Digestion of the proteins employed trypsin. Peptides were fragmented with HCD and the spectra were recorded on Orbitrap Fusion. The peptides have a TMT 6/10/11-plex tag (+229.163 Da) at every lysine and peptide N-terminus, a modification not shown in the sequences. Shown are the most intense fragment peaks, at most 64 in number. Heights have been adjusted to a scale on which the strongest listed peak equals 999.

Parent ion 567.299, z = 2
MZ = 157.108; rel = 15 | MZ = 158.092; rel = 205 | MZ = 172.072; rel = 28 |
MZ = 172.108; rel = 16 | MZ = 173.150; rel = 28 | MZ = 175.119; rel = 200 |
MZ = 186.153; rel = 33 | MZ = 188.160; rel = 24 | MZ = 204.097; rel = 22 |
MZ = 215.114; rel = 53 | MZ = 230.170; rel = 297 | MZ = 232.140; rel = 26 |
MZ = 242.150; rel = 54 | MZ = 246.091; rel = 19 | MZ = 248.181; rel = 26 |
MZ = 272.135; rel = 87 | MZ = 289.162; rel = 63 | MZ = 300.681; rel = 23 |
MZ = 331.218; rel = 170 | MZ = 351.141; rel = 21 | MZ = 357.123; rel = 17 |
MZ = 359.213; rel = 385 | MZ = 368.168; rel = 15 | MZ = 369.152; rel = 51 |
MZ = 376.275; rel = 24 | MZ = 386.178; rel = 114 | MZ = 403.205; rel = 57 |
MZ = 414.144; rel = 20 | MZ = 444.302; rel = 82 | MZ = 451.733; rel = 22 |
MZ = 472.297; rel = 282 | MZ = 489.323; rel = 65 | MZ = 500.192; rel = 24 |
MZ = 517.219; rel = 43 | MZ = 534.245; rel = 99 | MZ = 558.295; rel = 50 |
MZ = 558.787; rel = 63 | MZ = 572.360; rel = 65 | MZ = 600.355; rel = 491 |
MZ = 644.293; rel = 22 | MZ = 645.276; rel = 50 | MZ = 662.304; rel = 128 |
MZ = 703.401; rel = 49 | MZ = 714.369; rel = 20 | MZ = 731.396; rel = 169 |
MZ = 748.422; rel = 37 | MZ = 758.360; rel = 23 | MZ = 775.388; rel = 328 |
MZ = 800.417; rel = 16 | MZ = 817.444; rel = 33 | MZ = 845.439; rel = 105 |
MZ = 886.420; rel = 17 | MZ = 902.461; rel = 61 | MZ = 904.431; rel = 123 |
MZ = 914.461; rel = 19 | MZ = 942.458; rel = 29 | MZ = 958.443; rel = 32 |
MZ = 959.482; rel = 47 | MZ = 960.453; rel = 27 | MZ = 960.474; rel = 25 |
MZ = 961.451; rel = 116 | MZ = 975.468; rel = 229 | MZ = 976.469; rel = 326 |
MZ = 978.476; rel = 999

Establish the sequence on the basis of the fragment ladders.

A neutral mass of 1132.583 Da follows from the precursor at m/z 567.299 with charge 2+.

y series, C-terminal end first, starting from the mass of water plus a proton (19.018):
y1 175.119: +156.101 = R
y2 232.140: +57.021 = G
y3 289.162: +57.022 = G
y4 403.205: +114.043 = N
y5 534.245: +131.040 = M
y6 662.304: +128.059 = Q
y7 775.388: +113.084 = L/I
How far from the last y ion to MH+? 358.20 = E with the terminal +229.16

Reading from the N-terminal end, the b series starts at a proton (1.007):
b1 359.213: +358.206 = E with the terminal +229.16
b2 472.297: +113.084 = L/I
b3 600.355: +128.058 = Q
b4 731.396: +131.041 = M
b5 845.439: +114.043 = N
b6 902.461: +57.022 = G
b7 959.482: +57.021 = G
From the last b ion to the whole peptide (MH+, less water): 156.10 = R

So the match is EIQMNGGR, and its mass works out to 1132.586 Da. The masses do not tell L from I, so that choice is not read from the ladders.

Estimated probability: 99%
Ion assignments: 175.119 = y1 | 232.140 = y2 | 289.162 = y3 | 403.205 = y4 | 534.245 = y5 | 662.304 = y6 | 775.388 = y7 | 359.213 = b1 | 472.297 = b2 | 600.355 = b3 | 731.396 = b4 | 845.439 = b5 | 902.461 = b6 | 959.482 = b7 | 157.108 = y1-H2O | 158.092 = y1-NH3 | 215.114 = y2-NH3 | 272.135 = y3-NH3 | 386.178 = y4-NH3 | 517.219 = y5-NH3 | 645.276 = y6-NH3 | 758.360 = y7-NH3 | 714.369 = b4-NH3 | 942.458 = b7-NH3 | 331.218 = a1 | 444.302 = a2 | 572.360 = a3 | 703.401 = a4 | 817.444 = a5 | 558.295 = prec-H2O++ | 558.787 = prec-NH3++ | 172.072 = internal NG | 242.150 = internal IQ | 246.091 = internal MN | 230.170 = whole tag